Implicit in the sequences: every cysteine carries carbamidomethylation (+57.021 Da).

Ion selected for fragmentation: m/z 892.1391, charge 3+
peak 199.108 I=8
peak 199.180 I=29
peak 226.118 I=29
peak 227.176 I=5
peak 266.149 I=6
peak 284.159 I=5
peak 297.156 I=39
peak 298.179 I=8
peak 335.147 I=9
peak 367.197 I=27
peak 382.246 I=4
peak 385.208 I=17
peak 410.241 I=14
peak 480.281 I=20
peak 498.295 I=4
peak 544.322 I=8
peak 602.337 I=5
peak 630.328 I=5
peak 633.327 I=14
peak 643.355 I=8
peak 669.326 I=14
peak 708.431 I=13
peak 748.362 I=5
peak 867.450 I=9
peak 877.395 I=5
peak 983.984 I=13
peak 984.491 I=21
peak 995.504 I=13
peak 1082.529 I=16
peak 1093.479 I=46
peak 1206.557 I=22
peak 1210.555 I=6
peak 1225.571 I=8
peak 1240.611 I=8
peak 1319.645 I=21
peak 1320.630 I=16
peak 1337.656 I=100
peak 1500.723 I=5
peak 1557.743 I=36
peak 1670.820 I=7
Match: TPVSLPIPQAIGYPSASGAGHELQQR (prob. 99%)
PTMs: none; Monoisotopic mass: 2673.3875 Da; Matched intensity: 74%; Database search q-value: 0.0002; Neutral mass: 2673.395 Da
Assignments: 1337.656 (y13), 297.156 (internal PQA), 1557.743 (y15), 226.118 (internal PQ), 367.197 (b4-H2O), 1319.645 (y13-H2O), 984.491 (y19(2+) M+1), 480.281 (b5-H2O), 385.208 (b4), 1320.630 (y13-NH3), 1082.529 (y10), 669.326 (y13(2+)), 410.241 (internal IPQA), 983.984 (y19(2+)), 995.504 (y9), 708.431 (b7), 867.450 (y7), 298.179 (b3), 1240.611 (y12), 544.322 (y4), 199.108 (b2), 1670.820 (y16), 266.149 (internal PVS-H2O), 630.328 (internal PQAIGY), 1500.723 (y14), 284.159 (internal PVS), 498.295 (b5)

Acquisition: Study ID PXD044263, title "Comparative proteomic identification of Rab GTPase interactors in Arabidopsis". Species sampled: Arabidopsis thaliana. Sample details: strain: Col-0; material: roots; treatment: naphthyl acetic acid; dose: 5 µM; time: 3 days after treatment (17 days growth); medium: 0.3x Murashige and Skoog, 1% sucrose, liquid; extract: anti-GFP co-immunoprecipitation of crosslinked microsomes. The peptides result from digestion with trypsin. Measured on Q Exactive.